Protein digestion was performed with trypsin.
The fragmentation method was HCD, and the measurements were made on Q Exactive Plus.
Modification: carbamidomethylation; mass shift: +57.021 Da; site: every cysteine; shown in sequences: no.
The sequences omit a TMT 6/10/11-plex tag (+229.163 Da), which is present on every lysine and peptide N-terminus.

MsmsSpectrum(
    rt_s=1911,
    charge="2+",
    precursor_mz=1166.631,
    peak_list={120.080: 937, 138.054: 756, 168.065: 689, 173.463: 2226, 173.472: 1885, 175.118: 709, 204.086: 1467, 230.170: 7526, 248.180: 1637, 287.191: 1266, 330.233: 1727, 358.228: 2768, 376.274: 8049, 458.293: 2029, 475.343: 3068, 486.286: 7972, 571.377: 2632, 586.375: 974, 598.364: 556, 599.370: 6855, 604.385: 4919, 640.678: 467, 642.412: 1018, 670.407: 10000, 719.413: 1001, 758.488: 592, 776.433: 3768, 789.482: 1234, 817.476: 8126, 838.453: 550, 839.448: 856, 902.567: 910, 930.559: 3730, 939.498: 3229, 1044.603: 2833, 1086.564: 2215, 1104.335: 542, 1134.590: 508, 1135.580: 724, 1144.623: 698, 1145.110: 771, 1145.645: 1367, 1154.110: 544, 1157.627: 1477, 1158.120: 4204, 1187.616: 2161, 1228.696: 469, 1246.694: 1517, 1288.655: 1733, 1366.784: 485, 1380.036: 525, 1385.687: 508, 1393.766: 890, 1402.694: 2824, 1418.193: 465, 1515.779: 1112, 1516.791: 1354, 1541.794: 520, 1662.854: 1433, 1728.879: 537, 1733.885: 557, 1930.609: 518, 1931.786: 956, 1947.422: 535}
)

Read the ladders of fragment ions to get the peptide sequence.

The precursor, m/z 1166.631 with charge state 2+, has neutral mass 2331.247 Da.

y ladder from the C-terminus, baseline water + proton = 19.018:
y1 376.274: +357.256 = K(+229.16)
y2 475.343: +99.069 = V
y3 604.385: +129.042 = E
y4 719.413: +115.028 = D
y5 776.433: +57.020 = G
y6 939.498: +163.065 = Y
y7 1086.564: +147.066 = F
y8 1187.616: +101.052 = T
y9 1288.655: +101.039 = T
y10 1402.694: +114.039 = N
y11 1515.779: +113.085 = L/I
y12 1662.854: +147.075 = F
y13 1733.885: +71.031 = A
Whole peptide (MH+) minus the last y ion: 598.37 = a stretch of undetermined residues

b ions in order from the N-terminus, measured from a proton (1.007):
b1 287.191: +286.184 = G with the terminal +229.16
b2 358.228: +71.037 = A
b3 486.286: +128.058 = Q
b4 599.370: +113.084 = L/I
b5 670.407: +71.037 = A
b6 817.476: +147.069 = F
b7 930.559: +113.083 = L/I
b8 1044.603: +114.044 = N
b9 1145.645: +101.042 = T
b10 1246.694: +101.049 = T
b11 1393.766: +147.072 = F
b ion 1728.879: +335.113 = a stretch of undetermined residues
Subtracting water and the last b ion from MH+: 585.37 = a stretch of undetermined residues

The matched peptide is GAQLAFINTTFYGDEVK, calculated mass 2331.252 Da. Note that the steps do not separate L from I.

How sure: high
Interpreted peaks: 120.080 imm. F; 230.170 tag ion; 287.191 b(1); 330.233 a(2); 358.228 b(2); 376.274 y(1); 458.293 a(3); 475.343 y(2); 486.286 b(3); 571.377 a(4); 586.375 y(3)-H2O; 599.370 b(4); 604.385 y(3); 642.412 a(5); 670.407 b(5); 719.413 y(4); 776.433 y(5); 789.482 a(6); 817.476 b(6); 902.567 a(7); 930.559 b(7); 939.498 y(6); 1044.603 b(8); 1086.564 y(7); 1145.645 b(9); 1157.627 precursor-H2O 2+; 1158.120 precursor-NH3 2+; 1187.616 y(8); 1228.696 b(10)-H2O; 1246.694 b(10); 1288.655 y(9); 1385.687 y(10)-NH3; 1393.766 b(11); 1402.694 y(10); 1515.779 y(11); 1516.791 y(11) isotope; 1662.854 y(12); 1728.879 b(14); 1733.885 y(13)